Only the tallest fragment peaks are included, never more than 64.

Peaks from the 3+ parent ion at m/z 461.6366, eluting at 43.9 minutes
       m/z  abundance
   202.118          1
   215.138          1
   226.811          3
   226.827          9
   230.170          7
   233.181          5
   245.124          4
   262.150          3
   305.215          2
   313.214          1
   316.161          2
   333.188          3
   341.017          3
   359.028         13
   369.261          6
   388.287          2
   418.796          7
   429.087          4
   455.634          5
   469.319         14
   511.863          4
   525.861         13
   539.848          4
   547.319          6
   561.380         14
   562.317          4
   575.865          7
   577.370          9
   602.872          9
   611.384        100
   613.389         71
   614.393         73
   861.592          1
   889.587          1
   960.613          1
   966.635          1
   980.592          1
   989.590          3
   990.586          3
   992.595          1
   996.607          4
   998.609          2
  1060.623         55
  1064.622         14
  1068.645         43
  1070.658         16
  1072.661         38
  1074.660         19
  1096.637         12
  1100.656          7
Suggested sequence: [TMTpro]-K[TMTpro]VTLASR [fairly high]
Modified residues: a TMTpro tag on the N-terminus and a TMTpro tag on K1; Calculated mass: 1381.8902 Da; Intensity explained: 13%; Bonds covered: 5 of 6; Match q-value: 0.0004; Protein: Putative cytochrome B subunit (sdhC, Q6MRQ1)
Peak labels: 245.12 is y(2)-17 | 262.15 is y(2) | 305.22 is intact tag | 316.16 is y(3)-17 | 333.19 is y(3) | 369.26 is b(1)(2+) | 418.80 is b(2)(2+) | 455.63 is p-18(3+) | 469.32 is b(3)(2+) | 525.86 is b(4)(2+) | 547.32 is y(5) | 561.38 is b(5)(2+)

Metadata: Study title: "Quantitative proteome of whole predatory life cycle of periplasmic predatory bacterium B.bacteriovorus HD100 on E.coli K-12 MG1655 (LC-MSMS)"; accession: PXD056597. The sample under study is from Bdellovibrio bacteriovorus HD100. Conditions of this sample: strain: HD100 and K-12 MG1655; material: cell pellet; genotype: wild type; medium: Ca/HEPES buffer. Protease used: trypsin. Instrument | Orbitrap Fusion Lumos.